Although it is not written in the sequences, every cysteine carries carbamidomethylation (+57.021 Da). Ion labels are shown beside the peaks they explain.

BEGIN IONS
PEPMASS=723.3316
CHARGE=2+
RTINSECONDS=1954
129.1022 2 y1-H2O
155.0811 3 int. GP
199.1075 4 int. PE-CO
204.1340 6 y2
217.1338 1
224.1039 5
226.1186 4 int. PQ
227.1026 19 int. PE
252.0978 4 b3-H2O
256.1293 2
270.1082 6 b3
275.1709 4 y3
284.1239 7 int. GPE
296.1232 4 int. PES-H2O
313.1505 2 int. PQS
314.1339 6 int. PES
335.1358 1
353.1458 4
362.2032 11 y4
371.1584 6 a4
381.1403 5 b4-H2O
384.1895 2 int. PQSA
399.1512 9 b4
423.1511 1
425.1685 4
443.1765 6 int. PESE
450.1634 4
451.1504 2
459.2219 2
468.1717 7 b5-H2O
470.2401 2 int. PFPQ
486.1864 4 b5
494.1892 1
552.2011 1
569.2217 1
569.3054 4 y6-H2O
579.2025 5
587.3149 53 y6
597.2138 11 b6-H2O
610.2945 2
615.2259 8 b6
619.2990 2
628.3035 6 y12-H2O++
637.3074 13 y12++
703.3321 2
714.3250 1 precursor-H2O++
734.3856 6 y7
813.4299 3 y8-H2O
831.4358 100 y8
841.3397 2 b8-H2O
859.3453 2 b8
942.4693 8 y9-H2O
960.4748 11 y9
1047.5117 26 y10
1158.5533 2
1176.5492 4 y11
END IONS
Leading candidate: DGPESEPFPQSAGK
ID confidence: 0.99
Formula: C62H92N16O24
Precursor error: +1.1 ppm
Share of listed intensity explained: 90%
Protein match: Zinc finger and SCAN domain-containing protein 2 (ZSCAN2, Q7Z7L9)
Position in protein: 49-62
Species: Homo sapiens
Measured neutral mass: 1444.649 Da

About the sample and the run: This one is from Homo sapiens. Ion dissociation was performed by HCD.